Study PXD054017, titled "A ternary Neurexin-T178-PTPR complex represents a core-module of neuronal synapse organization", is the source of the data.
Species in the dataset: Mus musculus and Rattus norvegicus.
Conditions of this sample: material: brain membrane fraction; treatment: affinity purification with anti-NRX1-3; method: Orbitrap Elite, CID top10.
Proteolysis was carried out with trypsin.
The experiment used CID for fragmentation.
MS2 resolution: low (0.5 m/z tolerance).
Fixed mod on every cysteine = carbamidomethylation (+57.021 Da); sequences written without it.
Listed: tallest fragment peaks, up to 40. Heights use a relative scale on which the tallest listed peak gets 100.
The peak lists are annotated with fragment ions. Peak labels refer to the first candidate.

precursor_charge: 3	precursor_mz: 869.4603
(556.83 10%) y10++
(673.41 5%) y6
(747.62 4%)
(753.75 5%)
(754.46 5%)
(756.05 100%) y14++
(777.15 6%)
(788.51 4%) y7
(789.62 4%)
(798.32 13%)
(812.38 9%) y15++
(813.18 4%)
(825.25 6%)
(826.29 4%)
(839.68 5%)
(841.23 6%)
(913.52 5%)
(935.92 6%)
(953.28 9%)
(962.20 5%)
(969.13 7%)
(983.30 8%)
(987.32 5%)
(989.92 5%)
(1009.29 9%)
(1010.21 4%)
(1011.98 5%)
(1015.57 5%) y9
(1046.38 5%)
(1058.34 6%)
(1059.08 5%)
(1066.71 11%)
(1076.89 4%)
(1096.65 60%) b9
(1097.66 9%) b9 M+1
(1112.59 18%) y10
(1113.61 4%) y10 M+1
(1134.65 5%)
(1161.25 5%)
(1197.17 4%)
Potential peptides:
  (fo)-LTVLREDQLPPGFPNIDMGPQLK, 25%
  LT(fo)VLREDQLPPGFPNIDMGPQLK, 10%
The doubt is over which residue is modified.
Neutral mass: 2605.359 Da